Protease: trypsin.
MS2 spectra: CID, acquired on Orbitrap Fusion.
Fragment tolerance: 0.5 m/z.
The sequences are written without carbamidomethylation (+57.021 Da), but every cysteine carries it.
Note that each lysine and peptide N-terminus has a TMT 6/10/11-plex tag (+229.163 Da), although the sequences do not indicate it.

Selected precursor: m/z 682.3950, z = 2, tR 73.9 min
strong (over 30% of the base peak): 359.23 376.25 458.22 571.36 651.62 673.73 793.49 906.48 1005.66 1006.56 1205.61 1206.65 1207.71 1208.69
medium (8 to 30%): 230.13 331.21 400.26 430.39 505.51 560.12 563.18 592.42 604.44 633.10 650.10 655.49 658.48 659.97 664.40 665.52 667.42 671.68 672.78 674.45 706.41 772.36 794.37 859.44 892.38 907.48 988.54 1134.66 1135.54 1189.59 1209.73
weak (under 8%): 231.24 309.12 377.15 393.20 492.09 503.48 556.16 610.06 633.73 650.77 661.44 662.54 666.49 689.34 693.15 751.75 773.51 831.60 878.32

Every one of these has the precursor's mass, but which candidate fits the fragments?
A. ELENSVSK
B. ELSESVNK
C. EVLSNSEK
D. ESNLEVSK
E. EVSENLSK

C fits best. Looking at matched b and y ions, we get 6 for A, 6 for B, 15 for C, 7 for D and 8 for E.

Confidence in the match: confident
Explained peaks:
y1 376.25
y2 505.51
y3 592.42
y4 706.41
y5 793.49
y6 906.48
y7 1005.66
y7²⁺ 503.48
b1 359.23
b2 458.22
b3 571.36
b4 658.48
b5 772.36
b6 859.44
b7 988.54
y4-NH3 689.34
a1 331.21
a2 430.39
parent-H2O²⁺ 673.73
y1+i 377.15
b5+i 773.51
y5+i 794.37
y6+i 907.48